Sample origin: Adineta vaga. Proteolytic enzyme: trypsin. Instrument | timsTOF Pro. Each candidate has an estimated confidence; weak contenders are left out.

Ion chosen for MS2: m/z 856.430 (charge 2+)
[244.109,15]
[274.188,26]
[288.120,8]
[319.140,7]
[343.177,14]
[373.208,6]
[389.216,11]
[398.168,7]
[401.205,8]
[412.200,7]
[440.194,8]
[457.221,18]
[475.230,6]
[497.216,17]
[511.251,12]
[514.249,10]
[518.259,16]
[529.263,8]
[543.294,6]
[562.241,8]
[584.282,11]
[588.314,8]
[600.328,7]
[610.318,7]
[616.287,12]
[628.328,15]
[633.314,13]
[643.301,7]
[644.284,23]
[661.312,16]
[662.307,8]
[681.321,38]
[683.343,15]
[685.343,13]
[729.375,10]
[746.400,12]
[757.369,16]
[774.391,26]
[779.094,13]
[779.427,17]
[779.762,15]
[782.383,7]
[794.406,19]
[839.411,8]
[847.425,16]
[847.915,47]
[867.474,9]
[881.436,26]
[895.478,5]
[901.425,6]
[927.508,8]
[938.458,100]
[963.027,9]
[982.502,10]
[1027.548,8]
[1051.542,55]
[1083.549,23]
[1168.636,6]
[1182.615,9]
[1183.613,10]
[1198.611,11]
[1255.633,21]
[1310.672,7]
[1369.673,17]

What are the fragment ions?
274.188	y2+ +VR
389.216	y3+ +D
518.259	y4+ +E
681.321	y5+ +Y
794.406	y6+ +I
881.436	y7+ +S
938.458	y8+ +G
1051.542	y9+ +L
1198.611	y10+ +F
1255.633	y11+ +G
628.328	y11++
1369.673	y12+ +N
685.343	y12++
244.109	b2+ +WG
343.177	b3+ +V
457.221	b4+ +N
661.312	b6+ +GF
774.391	b7+ +L
440.194	b4-NH3+
497.216	b5-NH3+
643.301	b6-H2O+
644.284	b6-NH3+
757.369	b7-NH3+
901.425	b9-NH3+
633.314	a6+
746.400	a7+
847.425	precursor-H2O++
847.915	precursor-NH3++
319.140	int NGF

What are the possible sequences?
WGVNGFLGSIYEDVR
Certainty: 0.99

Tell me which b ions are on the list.
b2, b3, b4, b6 and b7.

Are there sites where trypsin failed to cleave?
No missed sites.